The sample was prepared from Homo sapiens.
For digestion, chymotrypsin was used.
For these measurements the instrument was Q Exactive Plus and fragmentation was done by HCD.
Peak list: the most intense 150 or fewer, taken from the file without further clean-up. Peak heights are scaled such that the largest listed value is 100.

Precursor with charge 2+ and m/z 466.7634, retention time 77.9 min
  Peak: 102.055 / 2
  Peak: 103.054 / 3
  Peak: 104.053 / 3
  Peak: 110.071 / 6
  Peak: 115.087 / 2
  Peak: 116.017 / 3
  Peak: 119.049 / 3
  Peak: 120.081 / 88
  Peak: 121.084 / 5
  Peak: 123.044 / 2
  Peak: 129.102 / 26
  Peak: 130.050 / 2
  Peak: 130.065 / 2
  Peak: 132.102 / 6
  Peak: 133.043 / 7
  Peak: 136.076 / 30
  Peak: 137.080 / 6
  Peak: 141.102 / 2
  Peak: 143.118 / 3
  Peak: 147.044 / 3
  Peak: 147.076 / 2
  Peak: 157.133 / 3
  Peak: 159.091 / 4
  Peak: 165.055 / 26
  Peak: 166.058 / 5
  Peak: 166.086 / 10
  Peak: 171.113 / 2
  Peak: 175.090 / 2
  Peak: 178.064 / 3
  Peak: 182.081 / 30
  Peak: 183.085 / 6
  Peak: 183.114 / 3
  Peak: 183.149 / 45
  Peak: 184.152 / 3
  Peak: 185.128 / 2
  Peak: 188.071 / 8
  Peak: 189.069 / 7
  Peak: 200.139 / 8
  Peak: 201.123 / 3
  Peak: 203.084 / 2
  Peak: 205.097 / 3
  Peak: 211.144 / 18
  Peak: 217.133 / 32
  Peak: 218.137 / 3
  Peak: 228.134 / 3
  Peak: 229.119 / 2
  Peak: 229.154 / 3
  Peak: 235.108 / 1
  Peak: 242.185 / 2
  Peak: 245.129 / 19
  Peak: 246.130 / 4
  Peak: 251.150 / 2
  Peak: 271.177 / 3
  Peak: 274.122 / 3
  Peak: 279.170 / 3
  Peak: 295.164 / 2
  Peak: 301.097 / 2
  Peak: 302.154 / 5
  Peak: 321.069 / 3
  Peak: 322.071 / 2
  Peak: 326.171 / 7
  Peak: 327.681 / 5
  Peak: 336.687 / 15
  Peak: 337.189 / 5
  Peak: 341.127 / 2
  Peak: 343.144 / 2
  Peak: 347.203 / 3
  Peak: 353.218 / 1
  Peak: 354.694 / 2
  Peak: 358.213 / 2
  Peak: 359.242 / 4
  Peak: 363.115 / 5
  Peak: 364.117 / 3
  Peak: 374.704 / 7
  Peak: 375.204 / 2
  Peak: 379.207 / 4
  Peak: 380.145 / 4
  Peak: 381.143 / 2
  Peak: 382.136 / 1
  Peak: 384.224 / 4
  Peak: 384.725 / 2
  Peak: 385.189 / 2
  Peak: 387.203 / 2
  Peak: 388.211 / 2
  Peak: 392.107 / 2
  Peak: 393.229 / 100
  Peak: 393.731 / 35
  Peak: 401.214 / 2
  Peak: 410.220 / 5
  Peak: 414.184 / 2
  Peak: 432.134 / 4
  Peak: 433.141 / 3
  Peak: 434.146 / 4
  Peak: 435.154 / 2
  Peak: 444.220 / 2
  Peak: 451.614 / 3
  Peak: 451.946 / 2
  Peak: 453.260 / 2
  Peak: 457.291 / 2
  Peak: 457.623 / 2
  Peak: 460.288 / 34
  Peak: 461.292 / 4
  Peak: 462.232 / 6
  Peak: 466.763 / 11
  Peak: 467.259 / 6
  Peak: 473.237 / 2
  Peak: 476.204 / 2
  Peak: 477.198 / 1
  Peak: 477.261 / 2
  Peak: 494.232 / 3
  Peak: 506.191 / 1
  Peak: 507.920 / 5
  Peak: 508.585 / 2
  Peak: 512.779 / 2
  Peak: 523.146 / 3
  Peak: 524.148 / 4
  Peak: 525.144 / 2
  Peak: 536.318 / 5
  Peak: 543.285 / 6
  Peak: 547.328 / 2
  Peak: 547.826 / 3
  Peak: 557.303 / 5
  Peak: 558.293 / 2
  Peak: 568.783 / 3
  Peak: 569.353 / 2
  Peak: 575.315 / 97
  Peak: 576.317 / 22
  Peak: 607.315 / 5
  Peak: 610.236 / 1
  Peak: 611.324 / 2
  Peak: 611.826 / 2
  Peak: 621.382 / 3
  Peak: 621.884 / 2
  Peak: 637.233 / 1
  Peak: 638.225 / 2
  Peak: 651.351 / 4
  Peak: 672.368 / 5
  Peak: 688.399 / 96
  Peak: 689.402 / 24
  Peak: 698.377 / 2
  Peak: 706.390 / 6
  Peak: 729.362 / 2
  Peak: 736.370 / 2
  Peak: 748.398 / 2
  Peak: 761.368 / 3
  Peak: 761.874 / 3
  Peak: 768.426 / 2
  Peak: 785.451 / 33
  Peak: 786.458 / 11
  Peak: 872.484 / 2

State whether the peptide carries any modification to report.
No, there is none to report.

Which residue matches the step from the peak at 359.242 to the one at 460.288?
For a gap of 101.046, the match is threonine (T), with residue mass 101.048.

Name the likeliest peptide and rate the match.
FPLDTARL
Confidence: confident, 99%
Also possible: none

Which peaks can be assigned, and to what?
immonium F = 120.081; immonium F isotope = 121.084; y1 = 132.102; PL-CO internal = 183.149; PL-CO internal isotope = 184.152; LD-CO internal = 201.123; PL internal = 211.144; a2 = 217.133; a2 isotope = 218.137; LD internal = 229.119; b2 = 245.129; b2 isotope = 246.130; y2-NH3 = 271.177; PLD internal = 326.171; b3 = 358.213; y3 = 359.242; y7-H2O^2+ = 384.224; y7-H2O^2+ isotope = 384.725; y7^2+ = 393.229; y7^2+ isotope = 393.731; b7^2+ = 401.214; DTAR internal = 444.220; y4 = 460.288; y4 isotope = 461.292; precursor^2+ = 466.763; b4 = 473.237; y5-H2O = 557.303; y5-NH3 = 558.293; y5 = 575.315; y5 isotope = 576.317; y6 = 688.399; y6 isotope = 689.402; y7-NH3 = 768.426; y7 = 785.451; y7 isotope = 786.458

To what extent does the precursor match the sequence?
That is an error of -0.5 ppm, since the calculated m/z is 466.7636.

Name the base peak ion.
What appears at m/z 393.229 is y7^2+, namely the last 7 residues (PLDTARL), charge 2+.

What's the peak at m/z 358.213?
m/z 358.213 is labelled b3, which refers to the first 3 residues (FPL), charge 1+.